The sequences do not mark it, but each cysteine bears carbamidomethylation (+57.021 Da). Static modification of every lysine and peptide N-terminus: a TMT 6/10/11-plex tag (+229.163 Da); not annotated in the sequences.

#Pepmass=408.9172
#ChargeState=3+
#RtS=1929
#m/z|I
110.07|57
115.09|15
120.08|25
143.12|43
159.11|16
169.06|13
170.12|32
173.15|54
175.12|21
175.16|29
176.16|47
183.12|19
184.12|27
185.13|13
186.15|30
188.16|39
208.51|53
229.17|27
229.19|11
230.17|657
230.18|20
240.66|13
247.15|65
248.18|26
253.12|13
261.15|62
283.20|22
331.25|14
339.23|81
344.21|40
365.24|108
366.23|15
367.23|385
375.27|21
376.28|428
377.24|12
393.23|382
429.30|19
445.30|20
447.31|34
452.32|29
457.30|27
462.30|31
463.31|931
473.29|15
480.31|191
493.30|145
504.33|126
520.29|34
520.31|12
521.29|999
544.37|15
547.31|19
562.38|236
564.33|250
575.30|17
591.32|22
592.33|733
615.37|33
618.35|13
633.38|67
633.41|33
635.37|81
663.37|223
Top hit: YQAAVSK
P(correct): 99%
PTMs: only the fixed ones
Molecular formula: C50[13C]8H95N11[15N]2O15
Mass error: +1.5 ppm
Intensity explained: 73%
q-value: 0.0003
Protein: LIM domain and actin-binding protein 1 (LIMA1, Q9UHB6)
Location: 274-280
Protein's organism: Homo sapiens
Precursor neutral mass: 1223.730 Da
Fragment ions: {"376.28": "y1", "463.31": "y2", "562.38": "y3", "633.41": "y4", "393.23": "b1", "521.29": "b2", "592.33": "b3", "663.37": "b4", "445.30": "y2-H2O", "544.37": "y3-H2O", "344.21": "y5-NH3 2+", "575.30": "b3-NH3", "365.24": "a1", "493.30": "a2", "564.33": "a3", "635.37": "a4", "230.17": "tag ion"}

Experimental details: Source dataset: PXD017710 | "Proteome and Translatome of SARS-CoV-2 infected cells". The sample was obtained from Homo sapiens. Sample conditions: run type: fraction series; material: cells; fraction: 5. Protein digestion was performed with trypsin. The fragmentation method was HCD, and the measurements were made on Q Exactive HF.